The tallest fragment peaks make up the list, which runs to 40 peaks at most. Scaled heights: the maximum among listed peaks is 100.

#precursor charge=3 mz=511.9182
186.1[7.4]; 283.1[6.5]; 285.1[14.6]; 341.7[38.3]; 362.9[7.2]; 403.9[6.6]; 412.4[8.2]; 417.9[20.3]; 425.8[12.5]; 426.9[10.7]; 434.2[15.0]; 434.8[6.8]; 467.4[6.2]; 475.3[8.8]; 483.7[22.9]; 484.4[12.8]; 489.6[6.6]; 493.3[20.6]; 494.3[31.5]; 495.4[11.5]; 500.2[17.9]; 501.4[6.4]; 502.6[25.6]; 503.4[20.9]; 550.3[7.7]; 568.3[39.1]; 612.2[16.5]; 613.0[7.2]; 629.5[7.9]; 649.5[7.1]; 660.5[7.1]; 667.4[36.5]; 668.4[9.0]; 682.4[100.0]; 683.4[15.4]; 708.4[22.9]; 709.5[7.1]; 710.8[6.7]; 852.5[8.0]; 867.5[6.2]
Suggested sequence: FYTGVVGQPM[+15.9949]YQK
Probability correct: 90%
Mods: oxidation on M10; Formula: C71H104N16O20S; Theoretical neutral mass: 1532.7334 Da; Precursor mass error: -0.4 ppm; Matched intensity: 56%; Observed mass: 1532.733 Da; Order taken from the database: F1-Y2, G4-V5, M10-K13
Peak assignments:
186.1[7.4] ?; 283.1[6.5] ?; 285.1[14.6] ?; 341.7[38.3] y5²⁺; 362.9[7.2] b7²⁺; 403.9[6.6] ?; 412.4[8.2] b3; 417.9[20.3] b8-H2O²⁺; 425.8[12.5] ?; 426.9[10.7] ?; 434.2[15.0] y7²⁺; 434.8[6.8] ?; 467.4[6.2] ?; 475.3[8.8] b9²⁺; 483.7[22.9] y8²⁺; 484.4[12.8] ?; 489.6[6.6] ?; 493.3[20.6] ?; 494.3[31.5] ?; 495.4[11.5] ?; 500.2[17.9] ?; 501.4[6.4] ?; 502.6[25.6] ?; 503.4[20.9] ?; 550.3[7.7] b5-H2O; 568.3[39.1] b5; 612.2[16.5] y11²⁺; 613.0[7.2] ?; 629.5[7.9] ?; 649.5[7.1] b6-H2O; 660.5[7.1] ?; 667.4[36.5] b6; 668.4[9.0] b6 M+1; 682.4[100.0] y5; 683.4[15.4] y5 M+1; 708.4[22.9] ?; 709.5[7.1] ?; 710.8[6.7] ?; 852.5[8.0] b8; 867.5[6.2] y7

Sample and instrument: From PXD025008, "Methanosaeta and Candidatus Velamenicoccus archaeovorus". Cleaved with trypsin. Instrument: LTQ Orbitrap Velos, CID. The fragment scans are low resolution (about ±0.5 m/z).